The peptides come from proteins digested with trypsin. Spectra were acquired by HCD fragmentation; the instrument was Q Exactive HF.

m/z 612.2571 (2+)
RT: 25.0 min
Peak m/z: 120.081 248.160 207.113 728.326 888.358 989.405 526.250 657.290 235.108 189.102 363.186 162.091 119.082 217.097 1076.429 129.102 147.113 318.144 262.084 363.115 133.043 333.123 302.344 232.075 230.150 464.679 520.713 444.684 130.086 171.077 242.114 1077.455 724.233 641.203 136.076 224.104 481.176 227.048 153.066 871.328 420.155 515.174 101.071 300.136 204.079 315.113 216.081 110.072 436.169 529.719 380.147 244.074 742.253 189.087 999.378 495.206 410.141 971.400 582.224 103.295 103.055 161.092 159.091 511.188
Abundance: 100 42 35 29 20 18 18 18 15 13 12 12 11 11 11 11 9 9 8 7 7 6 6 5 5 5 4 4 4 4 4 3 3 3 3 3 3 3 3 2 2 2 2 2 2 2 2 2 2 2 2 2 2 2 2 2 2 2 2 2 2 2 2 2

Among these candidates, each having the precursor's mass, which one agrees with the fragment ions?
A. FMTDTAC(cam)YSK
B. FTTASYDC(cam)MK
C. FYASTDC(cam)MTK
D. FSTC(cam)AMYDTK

Choice D (FSTC(cam)AMYDTK). Ion matches (b and y): 2 for A, 2 for B, 3 for C and 12 for D.

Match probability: 0.99
Fragment ions:
120.081 → immonium F
129.102 → y1-H2O
130.086 → y1-NH3
133.043 → immonium C(cam)
136.076 → immonium Y
147.113 → y1
161.092 → internal ST-CO
171.077 → internal ST-H2O
189.087 → internal ST
204.079 → internal C(cam)A-CO
207.113 → a2
217.097 → b2-H2O
230.150 → y2-H2O
232.075 → internal C(cam)A
235.108 → b2
244.074 → internal TC(cam)-H2O
248.160 → y2
262.084 → internal TC(cam)
315.113 → internal TC(cam)A-H2O
318.144 → b3-H2O
333.123 → internal TC(cam)A
363.115 → internal C(cam)AM
363.186 → y3
380.147 → internal YDT
410.141 → internal MYD
420.155 → internal STC(cam)A
436.169 → y7-NH3++
444.684 → y7++
481.176 → internal AMYD
495.206 → y8++
511.188 → internal MYDT
526.250 → y4
529.719 → y9-H2O++
657.290 → y5
728.326 → y6
871.328 → y7-NH3
888.358 → y7
971.400 → y8-H2O
989.405 → y8
1076.429 → y9